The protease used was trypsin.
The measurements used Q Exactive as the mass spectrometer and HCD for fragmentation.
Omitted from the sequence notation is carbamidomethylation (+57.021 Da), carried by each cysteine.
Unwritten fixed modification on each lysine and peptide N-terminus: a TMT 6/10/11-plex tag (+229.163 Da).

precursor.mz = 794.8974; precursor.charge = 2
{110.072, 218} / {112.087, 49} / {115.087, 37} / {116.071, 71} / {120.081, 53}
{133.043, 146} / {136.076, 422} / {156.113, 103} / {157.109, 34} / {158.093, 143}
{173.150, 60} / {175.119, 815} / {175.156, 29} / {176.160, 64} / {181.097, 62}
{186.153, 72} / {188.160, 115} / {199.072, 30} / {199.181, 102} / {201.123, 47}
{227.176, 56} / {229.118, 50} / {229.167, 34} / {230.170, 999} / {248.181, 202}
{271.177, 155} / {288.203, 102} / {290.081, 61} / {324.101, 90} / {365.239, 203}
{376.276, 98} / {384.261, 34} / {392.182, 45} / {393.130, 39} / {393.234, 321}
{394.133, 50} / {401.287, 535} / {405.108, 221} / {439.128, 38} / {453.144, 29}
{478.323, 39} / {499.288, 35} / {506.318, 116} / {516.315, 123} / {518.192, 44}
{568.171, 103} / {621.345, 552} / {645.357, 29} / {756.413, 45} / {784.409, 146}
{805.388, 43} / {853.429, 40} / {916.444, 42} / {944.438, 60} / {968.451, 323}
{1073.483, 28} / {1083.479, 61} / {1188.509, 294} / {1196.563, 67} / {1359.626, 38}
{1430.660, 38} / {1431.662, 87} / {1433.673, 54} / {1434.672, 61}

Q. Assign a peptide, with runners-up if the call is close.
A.
1. YLDYCEDIIR: confident

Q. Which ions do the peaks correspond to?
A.
112.087 imm. R-NH3
133.043 imm. C(cam)
136.076 imm. Y
157.109 y1-H2O
158.093 y1-NH3
175.119 y1
199.181 internal II-CO
201.123 internal LD-CO
227.176 internal II
229.118 internal LD
230.170 whole tag
271.177 y2-NH3
288.203 y2
290.081 internal CE
324.101 internal YC
365.239 a1
384.261 y3-NH3
392.182 internal LDY
393.234 b1
401.287 y3
405.108 internal CED
439.128 internal DYC
453.144 internal YCE
478.323 a2
499.288 y4-NH3
506.318 b2
516.315 y4
518.192 internal CEDI
568.171 internal DYCE
621.345 b3
645.357 y5
756.413 a4
784.409 b4
805.388 y6
916.444 a5
944.438 b5
968.451 y7
1073.483 b6
1083.479 y8
1188.509 b7
1196.563 y9

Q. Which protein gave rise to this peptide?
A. G protein coupled receptor (GPCR P.f, A0A140KKP8), residues 72 to 81.

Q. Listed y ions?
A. y1, y2, y3, y4, y5, y6, y7, y8 and y9.

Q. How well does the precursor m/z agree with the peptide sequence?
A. We calculate m/z 794.8976, so the error is -0.2 ppm.

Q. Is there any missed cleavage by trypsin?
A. No missed cleavages.